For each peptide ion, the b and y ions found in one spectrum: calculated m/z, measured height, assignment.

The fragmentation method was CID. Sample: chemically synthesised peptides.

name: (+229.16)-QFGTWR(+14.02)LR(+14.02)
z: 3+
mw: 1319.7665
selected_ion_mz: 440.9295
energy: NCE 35
mz: [189.13, 236.67, 302.22, 329.71, 358.23, 380.23, 408.75, 472.34, 482.28, 505.30, 510.28, 562.32, 566.83, 658.41, 663.37, 849.45, 963.55]
abundance: [52, 1, 45, 22, 46, 6, 5, 2, 14, 23, 100, 35, 64, 3, 45, 12, 1]
assignment: ["y1", "y3 2+", "y2", "y4 2+", "b1", "y5 2+", "y6 2+", "y3", "y7 2+", "b2", "b6 2+", "b3", "b7 2+", "y4", "b4", "b5", "y7"]

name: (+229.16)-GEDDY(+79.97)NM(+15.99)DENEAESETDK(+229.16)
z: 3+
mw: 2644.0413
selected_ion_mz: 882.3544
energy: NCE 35
mz: [287.19, 296.68, 376.28, 404.72, 416.23, 469.24, 491.30, 504.76, 531.26, 569.28, 592.35, 626.30, 646.29, 690.82, 721.39, 748.33, 808.42, 889.32, 937.47, 1000.39, 1003.36, 1008.50, 1057.90, 1115.41, 1137.55, 1150.40, 1179.94, 1251.59, 1265.42, 1394.47, 1508.51, 1637.55, 1708.59, 1837.63]
abundance: [4, 5, 46, 5, 4, 4, 36, 7, 7, 5, 82, 14, 9, 9, 39, 9, 100, 16, 36, 7, 12, 25, 4, 5, 12, 23, 5, 7, 12, 43, 9, 12, 4, 4]
assignment: ["b1", "y3 2+", "y1", "y5 2+", "b2", "y6 2+", "y2", "y7 2+", "b3", "y8 2+", "y3", "y9 2+", "b4", "y10 2+", "y4", "y11 2+", "y5", "b5", "y6", "y14 2+", "b6", "y7", "y15 2+", "y16 2+", "y8", "b7", "y17 2+", "y9", "b8", "b9", "b10", "b11", "b12", "b13"]

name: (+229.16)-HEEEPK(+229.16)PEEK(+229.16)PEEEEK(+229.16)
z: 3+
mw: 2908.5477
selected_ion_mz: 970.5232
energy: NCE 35
mz: [313.16, 367.23, 376.28, 495.25, 496.27, 505.32, 604.84, 625.31, 634.36, 653.36, 673.88, 717.89, 738.40, 754.36, 763.40, 782.41, 802.92, 851.41, 892.45, 961.04]
abundance: [2, 22, 17, 2, 23, 15, 21, 38, 19, 1, 32, 29, 23, 100, 18, 19, 1, 63, 4, 41]
assignment: ["b3 2+", "b1", "y1", "y6 2+", "b2", "y2", "b6 2+", "b3", "y3", "b7 2+", "y7 2+", "b8 2+", "y8 2+", "b4", "y4", "b9 2+", "y9 2+", "b5", "y5", "b10 2+"]

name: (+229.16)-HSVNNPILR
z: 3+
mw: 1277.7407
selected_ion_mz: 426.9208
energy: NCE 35
mz: [175.12, 184.12, 201.15, 227.63, 249.67, 277.17, 288.20, 306.70, 334.19, 363.72, 367.23, 391.21, 401.29, 413.25, 439.74, 454.26, 456.77, 496.28, 498.34, 552.82, 553.33, 612.38, 667.37, 726.43, 781.42]
abundance: [11, 3, 3, 7, 34, 18, 12, 7, 46, 12, 13, 72, 14, 3, 7, 14, 2, 10, 100, 9, 29, 18, 16, 39, 7]
assignment: ["y1", "b1 2+", "y3 2+", "b2 2+", "y4 2+", "b3 2+", "y2", "y5 2+", "b4 2+", "y6 2+", "b1", "b5 2+", "y3", "y7 2+", "b6 2+", "b2", "y8 2+", "b7 2+", "y4", "b8 2+", "b3", "y5", "b4", "y6", "b5"]

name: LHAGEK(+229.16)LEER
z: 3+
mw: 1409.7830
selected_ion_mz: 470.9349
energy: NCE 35
mz: [175.12, 251.15, 304.16, 322.19, 433.20, 452.28, 489.80, 516.80, 545.31, 554.32, 580.83, 618.84, 649.36]
abundance: [1, 19, 8, 5, 42, 3, 1, 1, 26, 11, 100, 2, 1]
assignment: ["y1", "b2", "y2", "b3", "y3", "y5 2+", "b7 2+", "y6 2+", "y7 2+", "b8 2+", "y8 2+", "b9 2+", "y9 2+"]

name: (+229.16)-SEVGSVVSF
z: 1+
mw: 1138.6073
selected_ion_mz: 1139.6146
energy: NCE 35
mz: [446.24, 545.31, 602.33, 689.37, 788.44, 887.50, 974.54]
abundance: [16, 16, 13, 41, 73, 100, 42]
assignment: ["b2", "b3", "b4", "b5", "b6", "b7", "b8"]

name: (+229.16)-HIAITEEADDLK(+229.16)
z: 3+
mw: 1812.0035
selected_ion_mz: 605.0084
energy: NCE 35
mz: [332.72, 360.21, 367.23, 376.28, 383.24, 395.73, 447.77, 460.25, 480.31, 489.36, 512.29, 524.77, 547.81, 551.35, 575.30, 662.83, 664.43, 719.41, 765.48, 790.45, 894.52, 919.49, 1023.57]
abundance: [2, 2, 1, 60, 3, 1, 12, 1, 2, 29, 30, 1, 31, 6, 3, 96, 17, 100, 5, 10, 3, 3, 1]
assignment: ["b4 2+", "y4 2+", "b1", "y1", "b5 2+", "y5 2+", "b6 2+", "y6 2+", "b2", "y2", "b7 2+", "y7 2+", "b8 2+", "b3", "y8 2+", "b10 2+", "b4", "y4", "b5", "y5", "b6", "y6", "b7"]

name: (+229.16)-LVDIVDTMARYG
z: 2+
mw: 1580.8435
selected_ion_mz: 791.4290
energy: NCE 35
mz: [343.25, 395.20, 442.32, 466.24, 557.35, 597.28, 620.31, 670.43, 672.38, 698.33, 753.91, 769.50, 813.36, 884.53, 912.42, 985.58, 1025.51, 1116.62, 1140.54, 1187.65, 1239.60]
abundance: [15, 1, 12, 3, 71, 3, 1, 19, 34, 100, 21, 36, 8, 74, 12, 8, 55, 2, 18, 5, 17]
assignment: ["b1", "y3", "b2", "y4", "b3", "y5", "y11 2+", "b4", "b10 2+", "y6", "b11 2+", "b5", "y7", "b6", "y8", "b7", "y9", "b8", "y10", "b9", "y11"]

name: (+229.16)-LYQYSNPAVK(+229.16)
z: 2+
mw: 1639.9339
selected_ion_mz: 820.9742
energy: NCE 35
mz: [343.25, 376.28, 475.34, 506.32, 546.38, 634.38, 643.43, 757.48, 797.44, 844.51, 884.47, 998.51, 1007.57, 1095.57, 1135.63, 1166.60, 1265.67, 1298.69]
abundance: [30, 55, 23, 29, 6, 46, 100, 28, 36, 36, 21, 78, 41, 4, 24, 27, 37, 40]
assignment: ["b1", "y1", "y2", "b2", "y3", "b3", "y4", "y5", "b4", "y6", "b5", "b6", "y7", "b7", "y8", "b8", "b9", "y9"]